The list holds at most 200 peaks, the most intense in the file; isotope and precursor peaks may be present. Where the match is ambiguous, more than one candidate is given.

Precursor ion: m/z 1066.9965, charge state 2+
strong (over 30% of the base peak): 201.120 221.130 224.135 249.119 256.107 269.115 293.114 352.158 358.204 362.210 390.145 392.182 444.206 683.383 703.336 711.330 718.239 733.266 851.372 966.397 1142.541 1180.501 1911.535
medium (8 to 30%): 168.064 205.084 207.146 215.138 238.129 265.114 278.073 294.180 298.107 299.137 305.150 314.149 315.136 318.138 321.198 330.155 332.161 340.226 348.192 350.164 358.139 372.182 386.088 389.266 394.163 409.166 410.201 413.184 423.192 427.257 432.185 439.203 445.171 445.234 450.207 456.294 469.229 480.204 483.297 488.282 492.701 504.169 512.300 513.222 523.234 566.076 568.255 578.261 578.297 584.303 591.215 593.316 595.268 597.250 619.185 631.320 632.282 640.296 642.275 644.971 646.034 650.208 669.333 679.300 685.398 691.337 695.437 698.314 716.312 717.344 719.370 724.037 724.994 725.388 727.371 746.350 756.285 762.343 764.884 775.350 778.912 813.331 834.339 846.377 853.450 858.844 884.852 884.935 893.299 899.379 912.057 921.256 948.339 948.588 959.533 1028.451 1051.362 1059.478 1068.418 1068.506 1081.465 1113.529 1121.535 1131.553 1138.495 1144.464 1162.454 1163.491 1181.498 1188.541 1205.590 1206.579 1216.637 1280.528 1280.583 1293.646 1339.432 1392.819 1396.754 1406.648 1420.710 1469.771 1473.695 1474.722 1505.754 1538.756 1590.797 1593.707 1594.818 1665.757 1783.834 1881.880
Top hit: TFTYEVIVVDDGSEDQTSK
Match probability: 90%
Could also be: none in contention
Error: -0.6 ppm; Explained intensity: 14%; Cleavages seen: 7 of 18; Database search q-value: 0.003; Taxon: Rattus norvegicus; Order not fixed by the main ion series: T1-F2, Y4-E5, V6-I7, V9-D10, G12-K19
Fragment matches:
  221.130 a_2+
  249.119 b_2+
  332.161 b_3-H2O+
  350.164 b_3+
  445.234 y_4-H2O+
  640.296 y_12++
  642.275 b_5+
  746.350 y_14++
  834.339 y_8-NH3+
  851.372 y_8+
  966.397 y_9+
  1180.501 y_11+
  1181.498 y_11+ isotope
  1473.695 y_14-H2O+
  1783.834 y_16+

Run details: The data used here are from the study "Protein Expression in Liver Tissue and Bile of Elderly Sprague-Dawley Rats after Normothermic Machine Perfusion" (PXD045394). The sample was taken from Rattus norvegicus. Cleavage enzyme: trypsin. Instrument for these spectra: impact II.